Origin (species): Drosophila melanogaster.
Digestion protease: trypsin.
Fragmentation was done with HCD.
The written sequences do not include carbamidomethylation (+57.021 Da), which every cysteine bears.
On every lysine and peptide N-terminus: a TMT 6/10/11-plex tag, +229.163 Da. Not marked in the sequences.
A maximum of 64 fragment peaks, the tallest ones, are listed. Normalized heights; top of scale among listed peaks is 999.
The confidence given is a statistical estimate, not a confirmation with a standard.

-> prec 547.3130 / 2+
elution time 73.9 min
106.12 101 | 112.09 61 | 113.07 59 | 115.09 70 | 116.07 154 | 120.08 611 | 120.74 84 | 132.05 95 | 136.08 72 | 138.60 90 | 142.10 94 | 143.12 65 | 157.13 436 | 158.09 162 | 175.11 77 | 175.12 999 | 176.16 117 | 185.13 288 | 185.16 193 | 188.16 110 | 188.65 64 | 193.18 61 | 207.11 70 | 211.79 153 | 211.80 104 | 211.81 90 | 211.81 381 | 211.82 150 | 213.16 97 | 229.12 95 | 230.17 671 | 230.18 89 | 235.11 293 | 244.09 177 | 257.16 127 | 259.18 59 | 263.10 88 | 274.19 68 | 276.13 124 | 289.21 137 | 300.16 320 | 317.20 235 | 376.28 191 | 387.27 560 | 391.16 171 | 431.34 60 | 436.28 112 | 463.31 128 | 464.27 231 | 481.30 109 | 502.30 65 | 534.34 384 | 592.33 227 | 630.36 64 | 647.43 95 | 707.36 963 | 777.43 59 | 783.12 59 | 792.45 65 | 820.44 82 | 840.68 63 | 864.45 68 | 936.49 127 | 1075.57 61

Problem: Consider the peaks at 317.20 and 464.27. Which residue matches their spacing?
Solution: The step is 147.07; phenylalanine (F) has residue mass 147.07 and matches it.

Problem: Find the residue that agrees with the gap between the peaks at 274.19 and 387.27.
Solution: The gap amounts to 113.08; the matching residue is leucine or isoleucine (L/I) at residue mass 113.08.

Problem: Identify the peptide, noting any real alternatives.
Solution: SFQDLVR
P(correct): 0.99

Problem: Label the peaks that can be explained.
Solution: 112.09 = R-17 immonium, 120.08 = F immonium, 158.09 = y1-17, 175.12 = y1, 185.16 = int LV-28, 213.16 = int LV, 229.12 = int DL, 230.17 = intact tag, 244.09 = int QD, 257.16 = y2-17, 274.19 = y2, 276.13 = int FQ, 289.21 = a1, 317.20 = b1, 387.27 = y3, 391.16 = int FQD, 436.28 = a2, 464.27 = b2, 502.30 = y4, 592.33 = b3, 630.36 = y5, 707.36 = b4, 777.43 = y6, 792.45 = a5, 820.44 = b5